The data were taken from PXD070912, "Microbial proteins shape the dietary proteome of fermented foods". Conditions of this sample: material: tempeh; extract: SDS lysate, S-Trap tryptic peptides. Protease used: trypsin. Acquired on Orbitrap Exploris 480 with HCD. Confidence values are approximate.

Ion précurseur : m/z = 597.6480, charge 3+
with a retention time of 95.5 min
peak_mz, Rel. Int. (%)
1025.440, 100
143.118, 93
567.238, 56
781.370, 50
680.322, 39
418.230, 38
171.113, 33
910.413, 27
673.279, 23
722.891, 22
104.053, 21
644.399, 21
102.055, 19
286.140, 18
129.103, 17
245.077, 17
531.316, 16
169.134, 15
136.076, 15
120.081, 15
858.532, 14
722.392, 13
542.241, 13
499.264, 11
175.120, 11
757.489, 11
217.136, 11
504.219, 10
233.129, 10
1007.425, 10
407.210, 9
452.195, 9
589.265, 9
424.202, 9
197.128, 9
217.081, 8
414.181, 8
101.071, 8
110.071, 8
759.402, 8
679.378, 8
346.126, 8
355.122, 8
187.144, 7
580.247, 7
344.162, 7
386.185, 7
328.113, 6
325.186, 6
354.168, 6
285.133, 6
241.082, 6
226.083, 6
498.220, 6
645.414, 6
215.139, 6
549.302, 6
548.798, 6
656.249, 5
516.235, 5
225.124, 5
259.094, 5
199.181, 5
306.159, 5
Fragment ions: 418.230 y4, 531.316 y5 +L, 644.399 y6 +L, 757.489 y7 +L, 858.532 y8 +T, 414.181 b4, 542.241 b5 +Q, 673.279 b6 +M, 129.103 y1-18, 656.249 b6-17, 386.185 a4, 101.071 imm(Q), 104.053 imm(M), 136.076 imm(Y)
Proposed peptide: C[Carbamidomethyl]GPVQMPYTLLLPSSK
Confidence: high, 99%
Not ruled out: none close
Calculated mass: 1789.9107 Da
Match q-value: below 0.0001
Neutral mass: 1789.922 Da
Residues whose order the peaks leave open: C1-V4, P7-Y8, P13-K16